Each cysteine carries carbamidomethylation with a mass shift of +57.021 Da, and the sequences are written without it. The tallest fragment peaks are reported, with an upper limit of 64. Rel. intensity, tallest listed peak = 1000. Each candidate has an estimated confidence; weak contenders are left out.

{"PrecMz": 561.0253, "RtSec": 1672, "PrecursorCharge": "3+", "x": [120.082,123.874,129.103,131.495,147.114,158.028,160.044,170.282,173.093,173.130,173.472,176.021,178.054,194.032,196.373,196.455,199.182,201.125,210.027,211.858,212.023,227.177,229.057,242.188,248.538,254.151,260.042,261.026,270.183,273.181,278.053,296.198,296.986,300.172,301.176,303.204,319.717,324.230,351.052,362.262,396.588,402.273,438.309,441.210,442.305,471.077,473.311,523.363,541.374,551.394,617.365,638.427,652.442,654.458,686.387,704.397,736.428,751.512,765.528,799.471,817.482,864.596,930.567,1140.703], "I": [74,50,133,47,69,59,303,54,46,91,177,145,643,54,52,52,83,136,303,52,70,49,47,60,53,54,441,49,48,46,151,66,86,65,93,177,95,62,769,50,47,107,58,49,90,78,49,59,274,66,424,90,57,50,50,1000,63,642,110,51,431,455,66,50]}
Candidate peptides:
1) VTLKVPIILSGSAVGVK 99%
PTMs: none
Elemental formula: C78H141N19O21
Calculated monoisotopic mass: 1680.0549 Da
Precursor error: -0.5 ppm
Matched intensity: 51%
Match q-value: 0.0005
Measured neutral mass: 1680.054 Da
Fragment annotation: 147.114: y1 | 303.204: y3 | 402.273: y4 | 473.311: y5 | 617.365: y7 | 704.397: y8 | 817.482: y9 | 930.567: y10 | 1140.703: y12 | 201.125: b2 | 442.305: b4 | 541.374: b5 | 638.427: b6 | 319.717: b6²⁺ | 751.512: b7 | 864.596: b8 | 129.103: y1-H2O | 686.387: y8-H2O | 799.471: y9-H2O | 296.198: b3-H2O | 523.363: b5-H2O | 173.130: a2 | 199.182: int. II-CO | 227.177: int. II | 242.188: int. LK | 324.230: int. PII | 438.309: int. LKVP

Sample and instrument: The sample was taken from Candidatus Kuenenia stuttgartensis. Experimental condition: run type: fraction series; strain: CSTR1; material: cell extract; extract: size exclusion fraction F17 (0.5 mL); fraction: F17. The digesting enzyme was trypsin. Spectra from Orbitrap Fusion, fragmentation method HCD.